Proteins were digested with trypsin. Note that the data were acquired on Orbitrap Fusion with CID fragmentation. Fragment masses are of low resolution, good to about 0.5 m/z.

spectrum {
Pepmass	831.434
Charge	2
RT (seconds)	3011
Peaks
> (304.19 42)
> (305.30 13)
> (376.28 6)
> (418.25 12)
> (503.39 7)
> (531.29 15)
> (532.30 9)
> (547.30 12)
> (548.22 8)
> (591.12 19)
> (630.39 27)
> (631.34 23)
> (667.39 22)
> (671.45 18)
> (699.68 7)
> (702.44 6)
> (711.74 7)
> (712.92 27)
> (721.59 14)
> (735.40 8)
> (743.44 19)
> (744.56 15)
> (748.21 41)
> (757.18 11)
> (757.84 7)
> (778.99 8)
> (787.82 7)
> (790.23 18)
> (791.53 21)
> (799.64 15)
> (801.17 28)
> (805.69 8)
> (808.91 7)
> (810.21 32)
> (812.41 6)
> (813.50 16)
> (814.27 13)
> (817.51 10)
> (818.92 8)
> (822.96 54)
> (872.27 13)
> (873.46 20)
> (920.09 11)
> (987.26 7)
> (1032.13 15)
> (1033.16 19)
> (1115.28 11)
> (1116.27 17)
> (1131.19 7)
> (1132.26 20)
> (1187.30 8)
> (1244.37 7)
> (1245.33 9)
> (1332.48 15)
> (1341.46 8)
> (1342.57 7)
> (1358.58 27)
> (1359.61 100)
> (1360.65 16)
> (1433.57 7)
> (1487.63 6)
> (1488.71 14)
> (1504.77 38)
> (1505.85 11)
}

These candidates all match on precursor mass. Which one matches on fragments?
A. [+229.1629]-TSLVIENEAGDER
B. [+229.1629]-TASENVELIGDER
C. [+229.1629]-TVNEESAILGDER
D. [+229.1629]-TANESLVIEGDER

Result: A, [+229.1629]-TSLVIENEAGDER.

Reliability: 99%
Ion assignments:
304.19 y2
418.25 b2
503.39 a3
531.29 b3
547.30 y5
630.39 b4
743.44 b5
790.23 y7
1358.58 b11
1487.63 b12